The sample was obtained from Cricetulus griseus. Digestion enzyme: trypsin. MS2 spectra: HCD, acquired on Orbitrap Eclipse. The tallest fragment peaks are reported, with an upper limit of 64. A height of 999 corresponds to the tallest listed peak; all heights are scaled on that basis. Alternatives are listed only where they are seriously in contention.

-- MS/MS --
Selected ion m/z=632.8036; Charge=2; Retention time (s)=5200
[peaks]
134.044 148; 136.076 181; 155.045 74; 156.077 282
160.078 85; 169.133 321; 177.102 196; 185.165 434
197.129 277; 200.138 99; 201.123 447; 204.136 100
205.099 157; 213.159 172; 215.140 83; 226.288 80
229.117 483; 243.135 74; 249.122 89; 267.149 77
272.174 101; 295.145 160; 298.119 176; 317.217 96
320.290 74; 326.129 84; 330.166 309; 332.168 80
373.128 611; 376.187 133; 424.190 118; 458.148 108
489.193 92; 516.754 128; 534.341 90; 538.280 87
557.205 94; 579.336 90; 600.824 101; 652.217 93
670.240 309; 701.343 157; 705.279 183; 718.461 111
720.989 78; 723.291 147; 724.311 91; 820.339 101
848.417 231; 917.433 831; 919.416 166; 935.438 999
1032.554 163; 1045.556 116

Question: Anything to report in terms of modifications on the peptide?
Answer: No reportable modification.

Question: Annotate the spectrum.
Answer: 134.044 y(1) | 136.076 imm(Y) | 185.165 a(2) | 213.159 b(2) | 326.129 int. GMH | 330.166 y(3) | 489.193 int. GMHY | 516.754 b(9)²⁺ | 538.280 b(5) | 701.343 b(6) | 848.417 b(7) | 917.433 b(8)-H2O | 935.438 b(8)

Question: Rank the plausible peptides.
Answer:
  VIGMHYFSPVD	almost certain, 99%

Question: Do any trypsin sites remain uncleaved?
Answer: No missed cleavages.

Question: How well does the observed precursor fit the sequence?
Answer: Taking 632.8052 as the calculated m/z, the error equals -2.5 ppm.